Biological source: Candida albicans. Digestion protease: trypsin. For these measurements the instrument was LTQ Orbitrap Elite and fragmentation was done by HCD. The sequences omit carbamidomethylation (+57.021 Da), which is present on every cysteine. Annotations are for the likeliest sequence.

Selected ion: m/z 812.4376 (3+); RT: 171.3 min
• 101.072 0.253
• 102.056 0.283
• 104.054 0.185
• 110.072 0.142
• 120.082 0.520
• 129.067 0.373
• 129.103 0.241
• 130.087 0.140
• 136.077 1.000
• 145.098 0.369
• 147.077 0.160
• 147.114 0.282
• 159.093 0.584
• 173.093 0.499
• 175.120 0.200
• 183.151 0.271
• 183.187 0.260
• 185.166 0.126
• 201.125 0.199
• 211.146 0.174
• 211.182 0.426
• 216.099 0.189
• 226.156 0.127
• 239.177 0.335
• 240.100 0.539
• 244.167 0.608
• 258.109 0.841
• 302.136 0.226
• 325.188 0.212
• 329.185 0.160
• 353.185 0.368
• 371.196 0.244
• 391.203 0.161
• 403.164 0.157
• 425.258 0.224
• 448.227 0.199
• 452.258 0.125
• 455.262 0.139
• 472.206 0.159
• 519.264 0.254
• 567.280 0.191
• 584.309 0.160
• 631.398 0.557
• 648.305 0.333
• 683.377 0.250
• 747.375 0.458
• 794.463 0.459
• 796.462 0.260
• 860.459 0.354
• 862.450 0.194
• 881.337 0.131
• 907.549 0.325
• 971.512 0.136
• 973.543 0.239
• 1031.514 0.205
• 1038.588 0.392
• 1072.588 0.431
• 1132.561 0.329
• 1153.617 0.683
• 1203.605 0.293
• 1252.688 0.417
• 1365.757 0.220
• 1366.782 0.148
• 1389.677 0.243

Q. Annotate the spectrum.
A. {"imm(Q)": 101.072, "imm(E)": 102.056, "imm(M)": 104.054, "y1-H2O": 129.103, "y1-NH3": 130.087, "imm(Y)": 136.077, "a2": 145.098, "y1": 147.114, "b2": 173.093, "y2-H2O": 226.156, "internal EAG-H2O": 240.100, "y2": 244.167, "internal EAG": 258.109, "b3": 302.136, "internal LSQ": 329.185, "y3": 391.203, "y4": 448.227, "y5-CH4SO": 455.262, "b5-H2O": 472.206, "y5": 519.264, "y6-CH4SO": 584.309, "y6": 648.305, "y7-CH4SO": 683.377, "y7": 747.375, "y8-CH4SO": 796.462, "y8": 860.459, "b10": 971.512, "y9": 973.543}

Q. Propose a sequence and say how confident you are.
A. TAESTPLSALYLSQLLVEAGM[Oxidation]PK
Reliability: secure, 99%
Other candidates: none in contention

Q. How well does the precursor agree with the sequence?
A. The calculated m/z equals 812.4295; accordingly, the error equals +10.0 ppm.

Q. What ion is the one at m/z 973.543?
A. The signal at m/z 973.543 corresponds to y9, namely the last 9 residues (LLVEAGMPK), charge 1+.

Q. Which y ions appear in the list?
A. y1, y2, y3, y4, y5, y6, y7, y8 and y9.

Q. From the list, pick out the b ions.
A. b2, b3 and b10.